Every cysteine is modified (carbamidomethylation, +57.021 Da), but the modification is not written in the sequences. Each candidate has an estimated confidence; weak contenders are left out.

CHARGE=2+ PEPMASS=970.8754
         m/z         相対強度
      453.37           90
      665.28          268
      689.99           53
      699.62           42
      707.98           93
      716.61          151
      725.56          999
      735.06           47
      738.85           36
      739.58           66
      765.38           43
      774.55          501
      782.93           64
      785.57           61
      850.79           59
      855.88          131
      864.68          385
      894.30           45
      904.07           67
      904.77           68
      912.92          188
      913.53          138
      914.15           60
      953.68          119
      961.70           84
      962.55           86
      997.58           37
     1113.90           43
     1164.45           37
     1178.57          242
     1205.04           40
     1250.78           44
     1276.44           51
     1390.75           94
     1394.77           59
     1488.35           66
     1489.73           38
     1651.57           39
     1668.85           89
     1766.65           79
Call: DYDAPYNGRGS(+79.97)PDYDR
Estimated probability: 99%
Formula: C79H110N23O33P
Theoretical neutral mass: 1939.7374 Da
Error: -0.6 ppm
Intensity explained: 68%
Neutral mass: 1939.736 Da
Order taken from the database: Y2-D3, P5-S11, P12-D13
Explained peaks: y3 (453.37), y5 (665.28), y12-H3PO4^2+ (689.99), y13-H3PO4^2+ or b6 (725.56), y12^2+ (738.85), y13-H2O^2+ (765.38), y13^2+ (774.55), y14-H3PO4^2+ (782.93), y15-H3PO4^2+ (864.68), y15^2+ (913.53), prec-H2O^2+ (961.70), b11-H3PO4 (1178.57), b11 (1276.44), b13-H3PO4 (1390.75), b13 (1488.35), b14 (1651.57), b15-H3PO4 (1668.85), b15 (1766.65)

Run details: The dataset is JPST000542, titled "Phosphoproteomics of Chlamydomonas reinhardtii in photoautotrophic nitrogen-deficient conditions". Conditions of this sample: organism: Chlamydomonas reinhardtii; material: cells; genotype: tar1-1 mutant; medium: photoautotrophic, nitrogen-deficient, air with 5% CO2. Digest: trypsin. These spectra were measured on LTQ Orbitrap. Expect fragment mass errors of up to 0.5 m/z.